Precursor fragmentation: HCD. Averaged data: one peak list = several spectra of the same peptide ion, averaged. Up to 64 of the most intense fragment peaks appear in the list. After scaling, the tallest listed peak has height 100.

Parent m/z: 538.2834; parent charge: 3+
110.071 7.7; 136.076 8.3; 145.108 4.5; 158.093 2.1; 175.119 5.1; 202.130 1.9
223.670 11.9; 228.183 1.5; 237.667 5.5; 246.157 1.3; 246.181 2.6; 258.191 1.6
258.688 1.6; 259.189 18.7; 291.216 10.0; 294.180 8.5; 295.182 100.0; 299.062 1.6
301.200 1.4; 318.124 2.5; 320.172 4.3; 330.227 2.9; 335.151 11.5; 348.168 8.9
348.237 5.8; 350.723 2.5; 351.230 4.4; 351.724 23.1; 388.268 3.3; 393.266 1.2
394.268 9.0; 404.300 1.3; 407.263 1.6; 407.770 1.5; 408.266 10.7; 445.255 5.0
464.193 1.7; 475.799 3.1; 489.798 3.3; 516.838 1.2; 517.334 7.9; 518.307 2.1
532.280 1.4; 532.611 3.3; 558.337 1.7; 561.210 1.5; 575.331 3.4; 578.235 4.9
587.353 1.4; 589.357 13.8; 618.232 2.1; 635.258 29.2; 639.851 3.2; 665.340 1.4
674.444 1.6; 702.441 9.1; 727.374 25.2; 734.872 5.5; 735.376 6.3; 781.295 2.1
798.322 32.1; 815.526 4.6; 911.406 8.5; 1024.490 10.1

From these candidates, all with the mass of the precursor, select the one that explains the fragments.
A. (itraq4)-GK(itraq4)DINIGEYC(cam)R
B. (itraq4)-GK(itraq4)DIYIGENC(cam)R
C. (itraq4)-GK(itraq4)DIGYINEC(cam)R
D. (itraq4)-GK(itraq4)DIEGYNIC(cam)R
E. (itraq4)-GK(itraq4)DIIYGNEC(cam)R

Option: E; peptide: (itraq4)-GK(itraq4)DIIYGNEC(cam)R.

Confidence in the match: confident, 99%
Assignments:
295.182 → b3^2
798.322 → y6
635.258 → y5
351.724 → b4^2
589.357 → b3
335.151 → y2
408.266 → b5^2
1024.490 → y8
702.441 → b4
911.406 → y7
136.076 → imm. Y
237.667 → b2^2
175.119 → y1
578.235 → y4
815.526 → b5
145.108 → cleaved tag
575.331 → b8^2
532.611 → parent-NH3^3
489.798 → b6^2
639.851 → b9^2
781.295 → y6-NH3
158.093 → y1-NH3
518.307 → b7^2
618.232 → y5-NH3
202.130 → b1
464.193 → y3
674.444 → a4
561.210 → y4-NH3
532.280 → parent-H2O^3